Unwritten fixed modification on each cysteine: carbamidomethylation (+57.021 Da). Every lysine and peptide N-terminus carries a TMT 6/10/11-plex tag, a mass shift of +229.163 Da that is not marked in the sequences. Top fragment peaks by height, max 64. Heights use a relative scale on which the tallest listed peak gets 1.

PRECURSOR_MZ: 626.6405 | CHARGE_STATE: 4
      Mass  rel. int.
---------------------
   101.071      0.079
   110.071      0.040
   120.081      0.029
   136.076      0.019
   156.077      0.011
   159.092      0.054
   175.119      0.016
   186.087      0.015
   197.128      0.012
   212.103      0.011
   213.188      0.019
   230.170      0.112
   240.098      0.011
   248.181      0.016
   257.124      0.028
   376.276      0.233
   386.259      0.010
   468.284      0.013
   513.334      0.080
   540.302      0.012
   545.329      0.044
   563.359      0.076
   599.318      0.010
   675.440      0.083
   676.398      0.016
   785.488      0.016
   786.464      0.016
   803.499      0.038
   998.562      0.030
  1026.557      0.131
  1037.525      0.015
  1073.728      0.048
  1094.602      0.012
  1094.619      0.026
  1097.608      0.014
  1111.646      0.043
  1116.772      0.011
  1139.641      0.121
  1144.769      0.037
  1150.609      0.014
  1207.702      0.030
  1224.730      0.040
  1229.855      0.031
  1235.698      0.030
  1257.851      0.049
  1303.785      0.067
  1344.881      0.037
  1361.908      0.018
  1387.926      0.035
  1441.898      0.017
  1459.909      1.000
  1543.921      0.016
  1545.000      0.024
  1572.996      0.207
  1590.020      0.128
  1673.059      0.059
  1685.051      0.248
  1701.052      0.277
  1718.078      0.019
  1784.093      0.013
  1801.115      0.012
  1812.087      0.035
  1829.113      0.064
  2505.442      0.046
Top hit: KKEAISDLQQLWK, 99%
Modified residues: only the fixed ones
Calculated monoisotopic mass: 2502.5345 Da
Bond coverage: 9 of 12
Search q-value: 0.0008
Residues whose order the peaks leave open: K1-E3, L11-W12
Fragment ions: 376.276: y1; 675.440: y3; 803.499: y4; 1073.728: b3; 1144.769: b4; 1257.851: b5; 1344.881: b6; 1459.909: b7; 1572.996: b8; 1701.052: b9; 1829.113: b10; 545.329: y2-17; 785.488: y4-18; 1441.898: b7-18; 1812.087: b10-17; 1116.772: a4; 1229.855: a5; 1545.000: a8; 1673.059: a9; 1801.115: a10; 257.124: QQ internal; 101.071: Q immonium; 159.092: W immonium; 230.170: whole tag

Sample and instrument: The specimen is from Homo sapiens. Conditions of this sample: material: esophageal biopsy; multiplexed: Barrett's esophagus, paired adjacent normal and non-Barrett's control biopsies. Enzyme used for proteolysis: trypsin. Acquisition was done on Q Exactive HF-X. Where isotope peaks gave a fragment's charge, it was converted to its singly charged m/z.